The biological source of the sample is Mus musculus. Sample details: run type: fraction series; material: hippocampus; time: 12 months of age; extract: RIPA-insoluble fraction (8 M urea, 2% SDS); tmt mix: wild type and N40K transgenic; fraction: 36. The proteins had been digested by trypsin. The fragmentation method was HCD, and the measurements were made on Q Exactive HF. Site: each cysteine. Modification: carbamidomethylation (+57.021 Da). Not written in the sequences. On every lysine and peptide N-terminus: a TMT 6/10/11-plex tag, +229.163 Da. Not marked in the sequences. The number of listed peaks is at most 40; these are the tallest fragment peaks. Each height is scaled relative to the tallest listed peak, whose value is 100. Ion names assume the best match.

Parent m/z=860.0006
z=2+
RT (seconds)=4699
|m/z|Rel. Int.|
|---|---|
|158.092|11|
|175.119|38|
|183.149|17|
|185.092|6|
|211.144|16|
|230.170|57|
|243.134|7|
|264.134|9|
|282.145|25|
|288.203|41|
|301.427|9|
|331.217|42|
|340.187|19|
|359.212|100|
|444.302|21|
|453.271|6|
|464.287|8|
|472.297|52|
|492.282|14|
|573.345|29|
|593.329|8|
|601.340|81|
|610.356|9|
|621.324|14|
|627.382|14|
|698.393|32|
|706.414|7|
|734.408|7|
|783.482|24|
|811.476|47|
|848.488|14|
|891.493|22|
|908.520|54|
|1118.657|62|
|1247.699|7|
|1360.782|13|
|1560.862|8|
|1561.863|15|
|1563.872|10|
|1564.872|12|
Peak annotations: y1+ +R = 175.119, y2+ +L = 288.203, y5+ +PLE = 627.382, y10+ = 1118.657, y11+ +E = 1247.699, y12+ +L = 1360.782, b1+ +E = 359.212, b2+ +L = 472.297, b3+ +E = 601.340, b4+ +P = 698.393, b5+ +L = 811.476, b6+ +P = 908.520, y1-NH3+ = 158.092, y5-NH3+ = 610.356, y8-NH3+ = 891.493, a1+ = 331.217, a2+ = 444.302, a3+ = 573.345, a5+ = 783.482, internal PL-CO = 183.149, internal PS = 185.092, internal PL = 211.144, internal LE = 243.134, internal PPS-H2O = 264.134, internal PPS = 282.145, internal LEP = 340.187, internal LEPL = 453.271, internal PLPPS = 492.282, internal PPSPLE = 621.324, intact tag = 230.170
Ranking:
1) ELEPLPPSPLELR	almost certain
Modifications: only the fixed ones | Chemical formula: C76[13C]4H132N17[15N]O23 | Precursor error: +2.9 ppm | Matched intensity: 90% | Bond coverage: 9 of 12 | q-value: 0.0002 | Source protein: Adhesion G protein-coupled receptor B1 (Adgrb1, Q3UHD1) | Position in protein: 1545-1557 | Organism: Mus musculus | Order not shown by the fragments: P7-S8, P9-E11